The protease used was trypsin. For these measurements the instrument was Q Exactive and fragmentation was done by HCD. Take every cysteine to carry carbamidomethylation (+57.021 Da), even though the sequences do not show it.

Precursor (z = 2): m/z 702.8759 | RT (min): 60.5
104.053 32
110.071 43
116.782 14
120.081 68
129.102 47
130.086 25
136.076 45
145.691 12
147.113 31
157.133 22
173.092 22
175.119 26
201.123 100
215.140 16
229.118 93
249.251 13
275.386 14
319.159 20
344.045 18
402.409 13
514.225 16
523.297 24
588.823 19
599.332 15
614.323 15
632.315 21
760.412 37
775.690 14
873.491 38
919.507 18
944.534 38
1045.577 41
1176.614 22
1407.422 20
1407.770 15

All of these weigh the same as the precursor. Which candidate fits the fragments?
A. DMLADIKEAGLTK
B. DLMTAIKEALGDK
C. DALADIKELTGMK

B: DLMTAIKEALGDK.

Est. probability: 99%
Peaks accounted for:
ion	m/z
Imm-M	104.053
y1-H2O	129.102
y1-NH3	130.086
y1	147.113
internal-TA	173.092
a2	201.123
b2	229.118
y3	319.159
b5-H2O	514.225
y10²⁺	523.297
y11²⁺	588.823
y6-H2O	614.323
y6	632.315
y7	760.412
y8	873.491
y9	944.534
y10	1045.577
y11	1176.614